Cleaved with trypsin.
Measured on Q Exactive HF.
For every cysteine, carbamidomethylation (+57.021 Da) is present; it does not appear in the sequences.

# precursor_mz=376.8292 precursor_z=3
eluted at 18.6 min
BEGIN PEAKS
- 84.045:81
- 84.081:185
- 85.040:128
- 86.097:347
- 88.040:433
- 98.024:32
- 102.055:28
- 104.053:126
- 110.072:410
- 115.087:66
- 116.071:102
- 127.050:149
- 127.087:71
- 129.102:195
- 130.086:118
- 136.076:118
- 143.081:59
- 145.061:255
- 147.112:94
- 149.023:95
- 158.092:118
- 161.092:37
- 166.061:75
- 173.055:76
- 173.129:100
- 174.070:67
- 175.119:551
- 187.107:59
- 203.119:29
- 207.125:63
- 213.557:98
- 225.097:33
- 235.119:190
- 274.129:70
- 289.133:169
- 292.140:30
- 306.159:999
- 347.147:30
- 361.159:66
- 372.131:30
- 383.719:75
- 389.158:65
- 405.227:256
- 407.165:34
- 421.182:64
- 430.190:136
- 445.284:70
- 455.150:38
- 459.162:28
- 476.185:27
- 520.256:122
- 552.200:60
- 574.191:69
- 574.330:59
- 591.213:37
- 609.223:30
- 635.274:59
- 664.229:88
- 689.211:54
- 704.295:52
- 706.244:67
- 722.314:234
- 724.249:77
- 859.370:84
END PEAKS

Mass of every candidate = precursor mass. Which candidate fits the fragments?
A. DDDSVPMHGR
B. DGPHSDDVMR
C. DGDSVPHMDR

B, namely DGPHSDDVMR. Matched b and y ions stand at 1 for A, 13 for B and 3 for C.

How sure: confident, 99%
Fragment assignments: 88.040 a1, 104.053 imm M, 110.072 imm H, 145.061 a2, 158.092 y1-NH3, 173.055 b2, 175.119 y1, 203.119 y3++, 207.125 int. PH-CO, 225.097 int. HS, 235.119 int. PH, 289.133 y2-NH3, 292.140 int. GPH, 306.159 y2, 389.158 b4-H2O, 405.227 y3, 407.165 b4, 421.182 y7-H2O++, 430.190 y7++, 455.150 int. HSDD, 476.185 b5-H2O, 520.256 y4, 591.213 b6-H2O, 609.223 b6, 635.274 y5, 704.295 y6-H2O, 706.244 b7-H2O, 722.314 y6, 724.249 b7, 859.370 y7